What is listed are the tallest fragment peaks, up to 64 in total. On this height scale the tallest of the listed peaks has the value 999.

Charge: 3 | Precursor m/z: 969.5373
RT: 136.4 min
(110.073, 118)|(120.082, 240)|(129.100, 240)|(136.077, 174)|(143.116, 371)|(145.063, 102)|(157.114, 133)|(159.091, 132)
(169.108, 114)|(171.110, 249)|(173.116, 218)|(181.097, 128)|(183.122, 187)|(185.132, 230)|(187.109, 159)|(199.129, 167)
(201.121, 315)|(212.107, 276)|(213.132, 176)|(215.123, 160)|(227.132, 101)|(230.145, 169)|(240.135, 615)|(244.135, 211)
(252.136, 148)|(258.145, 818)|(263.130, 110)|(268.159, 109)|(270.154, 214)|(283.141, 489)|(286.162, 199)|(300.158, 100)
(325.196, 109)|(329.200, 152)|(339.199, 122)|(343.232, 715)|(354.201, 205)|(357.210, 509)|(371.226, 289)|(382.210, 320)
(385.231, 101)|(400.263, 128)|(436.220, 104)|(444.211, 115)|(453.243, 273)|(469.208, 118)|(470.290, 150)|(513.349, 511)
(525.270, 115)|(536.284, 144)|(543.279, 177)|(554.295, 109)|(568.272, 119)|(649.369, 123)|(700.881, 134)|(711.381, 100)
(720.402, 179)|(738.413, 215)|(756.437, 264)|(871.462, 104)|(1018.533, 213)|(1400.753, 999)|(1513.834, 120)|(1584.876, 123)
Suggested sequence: ISGIVDAPNAVATLAIPTAIFDQDIRPK
Chance of being right: 0.90
Mods: none
Formula: C131H216N34O40
Mass error: -0.4 ppm
Protein: Formamidase (LOC102591839, M1CC20)
Residues: 390-417
Organism: Solanum tuberosum
Peak labels: 120.082: immonium F; 201.121: b_2; 230.145: a_3; 240.135: b_3-H2O; 258.145: b_3; 283.141: internal APN; 343.232: a_4; 357.210: internal SGIV; 371.226: b_4; 382.210: internal PNAV; 400.263: y_3; 453.243: internal PNAVA; 470.290: b_5; 513.349: y_4; 554.295: internal PNAVAT; 700.881: y_12++; 738.413: y_6-H2O; 756.437: y_6; 871.462: y_7; 1018.533: y_8; 1400.753: y_12; 1513.834: y_13; 1584.876: y_14

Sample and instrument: The sample was sourced from Solanum tuberosum. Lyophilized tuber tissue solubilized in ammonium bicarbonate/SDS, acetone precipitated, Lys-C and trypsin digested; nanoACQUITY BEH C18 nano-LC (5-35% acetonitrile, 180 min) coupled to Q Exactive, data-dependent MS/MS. Sample details: material: tuber tissue. Digest: trypsin. Instrument of acquisition: Q Exactive.